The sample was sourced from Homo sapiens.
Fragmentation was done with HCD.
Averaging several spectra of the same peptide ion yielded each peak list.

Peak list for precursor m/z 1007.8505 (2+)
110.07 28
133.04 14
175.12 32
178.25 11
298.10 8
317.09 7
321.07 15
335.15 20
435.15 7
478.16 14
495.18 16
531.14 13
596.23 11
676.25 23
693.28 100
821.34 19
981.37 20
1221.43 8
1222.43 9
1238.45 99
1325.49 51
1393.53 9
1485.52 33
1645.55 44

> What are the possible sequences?
MTHC[Carbamidomethyl]C[Carbamidomethyl]SPC[Carbamidomethyl]C[Carbamidomethyl]QPTC[Carbamidomethyl]C[Carbamidomethyl]R (0.99)

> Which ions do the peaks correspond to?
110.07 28 imm. H
133.04 14 imm. C(cam)
175.12 32 y1
178.25 11 unassigned
298.10 8 HC[Carbamidomethyl] internal
317.09 7 unassigned
321.07 15 C[Carbamidomethyl]C[Carbamidomethyl] internal
335.15 20 y2
435.15 7 unassigned
478.16 14 y3-NH3
495.18 16 y3
531.14 13 unassigned
596.23 11 y4
676.25 23 y5-NH3
693.28 100 y5
821.34 19 y6
981.37 20 y7
1221.43 8 y9-NH3
1222.43 9 y9-NH3 13C
1238.45 99 y9
1325.49 51 y10
1393.53 9 unassigned
1485.52 33 y11
1645.55 44 y12

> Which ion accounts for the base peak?
The peak at m/z 693.28 is y5: the last 5 residues (PTCCR), charge 1+.

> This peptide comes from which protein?
Keratin-associated protein 9-3 (KRTAP9-3, Q9BYQ3), residues 1 to 15; number of other genes with the same peptide: 6.

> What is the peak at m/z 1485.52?
The ion observed at m/z 1485.52 is y11. It represents the last 11 residues (CSPCCQPTCCR), charge 1+.